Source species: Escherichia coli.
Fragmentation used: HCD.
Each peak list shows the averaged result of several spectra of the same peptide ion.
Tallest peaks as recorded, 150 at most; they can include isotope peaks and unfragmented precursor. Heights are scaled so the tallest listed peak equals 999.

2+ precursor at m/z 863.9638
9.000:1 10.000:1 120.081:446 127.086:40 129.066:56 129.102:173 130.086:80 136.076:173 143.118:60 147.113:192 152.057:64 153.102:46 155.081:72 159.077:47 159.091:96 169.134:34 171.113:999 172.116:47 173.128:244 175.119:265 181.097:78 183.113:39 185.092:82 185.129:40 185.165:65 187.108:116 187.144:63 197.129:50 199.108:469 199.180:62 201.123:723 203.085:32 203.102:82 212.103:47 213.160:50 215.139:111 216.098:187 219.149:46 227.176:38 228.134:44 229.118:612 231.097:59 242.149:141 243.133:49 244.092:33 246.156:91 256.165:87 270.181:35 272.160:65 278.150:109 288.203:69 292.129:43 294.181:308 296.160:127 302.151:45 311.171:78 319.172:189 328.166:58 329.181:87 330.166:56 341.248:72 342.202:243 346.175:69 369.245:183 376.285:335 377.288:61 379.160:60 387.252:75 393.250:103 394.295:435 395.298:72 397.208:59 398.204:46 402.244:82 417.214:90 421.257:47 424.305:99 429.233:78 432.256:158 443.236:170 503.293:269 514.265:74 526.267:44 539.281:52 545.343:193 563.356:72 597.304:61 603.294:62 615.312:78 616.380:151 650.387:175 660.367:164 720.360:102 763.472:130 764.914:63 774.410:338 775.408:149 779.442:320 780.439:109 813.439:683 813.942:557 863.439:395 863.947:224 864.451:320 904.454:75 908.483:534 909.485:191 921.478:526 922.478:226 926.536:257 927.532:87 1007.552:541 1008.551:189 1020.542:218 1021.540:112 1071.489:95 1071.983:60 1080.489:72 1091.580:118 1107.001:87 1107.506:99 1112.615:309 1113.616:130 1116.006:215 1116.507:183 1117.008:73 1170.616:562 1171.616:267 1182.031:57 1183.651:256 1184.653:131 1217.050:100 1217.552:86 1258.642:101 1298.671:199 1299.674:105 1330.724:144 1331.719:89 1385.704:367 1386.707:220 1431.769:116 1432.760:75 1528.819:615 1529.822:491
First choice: TPPTFAWYLSGLVFK
Match probability: 99%
Modifications: none | Residues the ladder does not order: G11-L12
What each peak is: 171.113 -> a2 | 813.439 -> y14^2+ | 1528.819 -> y13 | 813.942 -> y14^2+ iso1 | 1529.822 -> y13 iso1 | 199.108 -> b2 | 120.081 -> imm(F) | 1112.615 -> y9 | 294.181 -> y2 | 926.536 -> y8 | 1183.651 -> y10 | 147.113 -> y1 | 650.387 -> y6 | 129.102 -> y1-H2O | 136.076 -> imm(Y) | 1330.724 -> y11 | 1184.653 -> y10 iso1 | 1113.616 -> y9 iso1 | 763.472 -> y7 | 296.160 -> b3 | 1431.769 -> y12 | 278.150 -> b3-H2O | 393.250 -> y3 | 159.091 -> imm(W) | 417.214 -> PTFA internal | 1331.719 -> y11 iso1 | 927.532 -> y8 iso1 | 130.086 -> y1-NH3 | 181.097 -> b2-H2O | 615.312 -> b6 | 1432.760 -> y12 iso1 | 514.265 -> PPTFA internal | 563.356 -> y5 | 346.175 -> PTF internal | 764.914 -> y13^2+ | 603.294 -> PTFAW internal | 597.304 -> b6-H2O | 397.208 -> b4 | 328.166 -> PTF-H2O internal | 172.116 -> a2 iso1 | 526.267 -> b5-H2O | 270.181 -> GLV internal